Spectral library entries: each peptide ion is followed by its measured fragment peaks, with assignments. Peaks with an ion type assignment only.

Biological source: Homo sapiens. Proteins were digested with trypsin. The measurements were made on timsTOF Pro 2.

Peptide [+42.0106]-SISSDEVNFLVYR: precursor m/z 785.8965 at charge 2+
'811.447': 100 = y6
'910.512': 54 = y7
'1154.577': 39 = y9
'1039.548': 30 = y8
'1328.658': 30 = y11
'697.404': 18 = y5
'532.221': 17 = b5
'656.316': 10 = y11-NH3(2+)
'437.247': 10 = y3
'661.262': 10 = b6
'777.371': 8 = prec-NH3(2+)
'1137.575': 8 = y9-NH3
'458.190': 7 = int DEVN
'760.335': 7 = b7
'1134.547': 6 = b10
'712.367': 6 = y12-H2O(2+)
'612.310': 5 = y10-H2O(2+)
Probability correct: 0.99